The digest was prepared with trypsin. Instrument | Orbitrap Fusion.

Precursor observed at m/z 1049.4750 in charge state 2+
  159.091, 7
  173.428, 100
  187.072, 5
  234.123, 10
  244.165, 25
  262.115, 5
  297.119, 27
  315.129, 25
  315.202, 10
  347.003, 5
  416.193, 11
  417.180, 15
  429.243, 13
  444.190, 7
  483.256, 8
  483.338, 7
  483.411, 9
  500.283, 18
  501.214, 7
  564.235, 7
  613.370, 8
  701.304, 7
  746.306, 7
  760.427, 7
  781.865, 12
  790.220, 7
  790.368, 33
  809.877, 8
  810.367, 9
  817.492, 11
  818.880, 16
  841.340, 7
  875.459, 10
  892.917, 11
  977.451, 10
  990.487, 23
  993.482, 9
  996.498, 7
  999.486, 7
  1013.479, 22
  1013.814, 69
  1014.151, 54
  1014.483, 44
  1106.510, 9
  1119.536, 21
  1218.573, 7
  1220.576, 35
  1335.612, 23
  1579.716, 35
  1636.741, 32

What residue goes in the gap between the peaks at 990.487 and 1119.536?
Gap: 129.049 | Match: glutamate (E) | Residue mass: 129.043

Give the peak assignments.
244.165 -> y(2) +PK; 315.202 -> y(3) +A; 429.243 -> y(4) +N; 500.283 -> y(5) +A; 613.370 -> y(6) +L; 760.427 -> y(7) +F; 875.459 -> y(8) +D; 990.487 -> y(9) +D; 1119.536 -> y(10) +E; 1220.576 -> y(11) +T; 1335.612 -> y(12) +D; 1579.716 -> y(14) +PF; 790.368 -> y(14)++; 1636.741 -> y(15) +G; 818.880 -> y(15)++; 315.129 -> b(3) +EAN; 483.256 -> y(5)-NH3; 781.865 -> y(14)-NH3++; 809.877 -> y(15)-H2O++; 810.367 -> y(15)-NH3++; 297.119 -> b(3)-H2O; 444.190 -> b(4)-H2O; 501.214 -> b(5)-H2O; 746.306 -> b(7)-NH3; 416.193 -> internal NFGP

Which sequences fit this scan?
{"EANFGPFDTEDDFLANAPK": "confident"}

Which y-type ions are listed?
y2, y3, y4, y5, y6, y7, y8, y9, y10, y11, y12, y14 and y15.

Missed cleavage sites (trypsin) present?
Zero.

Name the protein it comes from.
Glucan-binding YG repeat protein (ABID13_002364, A0ABV2FXG7, Enterocloster citroniae), residues 383 to 401.

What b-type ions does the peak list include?
b3.